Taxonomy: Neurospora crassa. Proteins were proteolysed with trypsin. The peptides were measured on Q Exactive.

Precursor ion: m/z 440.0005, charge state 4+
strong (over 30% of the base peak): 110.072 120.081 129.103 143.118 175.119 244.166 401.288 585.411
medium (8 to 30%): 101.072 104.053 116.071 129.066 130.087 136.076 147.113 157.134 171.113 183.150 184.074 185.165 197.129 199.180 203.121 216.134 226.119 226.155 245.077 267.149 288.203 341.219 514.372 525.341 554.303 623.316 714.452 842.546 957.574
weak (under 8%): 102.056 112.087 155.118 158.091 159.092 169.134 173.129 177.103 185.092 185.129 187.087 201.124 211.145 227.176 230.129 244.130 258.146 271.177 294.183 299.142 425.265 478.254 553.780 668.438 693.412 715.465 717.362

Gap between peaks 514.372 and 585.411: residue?
A difference of 71.039 is observed; it matches alanine (A), residue mass 71.037.

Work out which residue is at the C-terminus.
Arginine (R).

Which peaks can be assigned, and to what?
[(101.072, "a2"), (102.056, "Imm-E"), (112.087, "Imm-R-NH3"), (129.066, "b2"), (158.091, "y1-NH3"), (175.119, "y1"), (258.146, "int. GLS"), (271.177, "y2-NH3"), (288.203, "y2"), (401.288, "y3"), (514.372, "y4"), (585.411, "y5"), (714.452, "y6"), (842.546, "y7"), (957.574, "y8")]

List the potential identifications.
AGLSKDEVDKEAILLR - firm

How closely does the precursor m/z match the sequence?
Expected m/z 440.0005; deviation -0.1 ppm.

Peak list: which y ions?
y1, y2, y3, y4, y5, y6, y7 and y8.